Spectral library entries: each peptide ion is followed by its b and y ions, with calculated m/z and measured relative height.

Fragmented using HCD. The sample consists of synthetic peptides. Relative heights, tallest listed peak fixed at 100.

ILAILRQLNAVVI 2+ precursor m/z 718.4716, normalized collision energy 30
132.102 7 y1+
227.175 39 b2+
231.170 60 y2+
298.213 25 b3+
330.239 1 y3+
404.774 3 b7++
411.297 10 b4+
461.316 5 b8++
518.337 56 b9++
524.381 2 b5+
553.856 100 b10++
603.390 4 b11++
680.482 6 b6+
808.540 7 b7+
912.562 4 y8+
921.624 17 b8+
1025.647 5 y9+
1035.667 11 b9+
1106.704 64 b10+
1138.731 3 y10+
1205.773 77 b11+
1209.768 10 y11+
1304.841 6 b12+

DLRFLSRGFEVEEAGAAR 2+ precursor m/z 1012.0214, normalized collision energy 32
175.119 31 y1+
317.193 4 y3+
374.215 4 y4+
385.219 7 b3+
445.252 37 y5+
574.294 24 y6+
611.322 4 b10++
645.372 4 b5+
646.323 3 y12++
732.404 3 b6+
789.899 3 b13++
802.405 14 y8+
819.915 4 y15++
888.505 6 b7+
897.966 5 y16++
924.966 21 b17++
954.508 100 y17++
1092.595 4 b9+
1135.538 15 y11+
1221.637 6 b10+
1449.749 3 b12+
1578.791 6 b13+
1638.823 4 y15+

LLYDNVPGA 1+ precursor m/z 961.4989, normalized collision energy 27
227.175 8 b2+
244.129 33 y3+
343.198 6 y4+
390.239 5 b3+
505.266 11 b4+
619.309 25 b5+
718.377 100 b6+
815.430 2 b7+

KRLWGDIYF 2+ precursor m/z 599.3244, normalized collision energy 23
166.086 40 y1+
329.150 29 y2+
398.287 5 b3+
435.253 12 b7++
442.234 8 y3+
516.785 100 b8++
756.415 24 b6+
869.499 50 b7+
1032.562 21 b8+

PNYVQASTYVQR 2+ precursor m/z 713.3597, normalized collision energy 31
175.119 11 y1+
212.103 95 b2+
303.178 7 y2+
375.166 96 b3+
402.246 6 y3+
474.235 25 b4+
476.746 1 y8++
565.309 8 y4+
602.293 8 b5+
666.357 11 y5+
673.330 6 b6+
753.389 38 y6+
760.362 2 b7+
824.426 59 y7+
952.485 100 y8+
1024.473 1 b9+
1051.553 45 y9+
1214.616 34 y10+
1328.659 14 y11+

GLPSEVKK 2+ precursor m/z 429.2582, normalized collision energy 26
147.113 2 y1+
171.113 10 b2+
268.166 1 b3+
275.208 1 y2+
344.205 100 y6++
374.276 1 y3+
400.747 1 y7++
503.319 1 y4+
583.309 1 b6+
590.351 4 y5+
687.404 40 y6+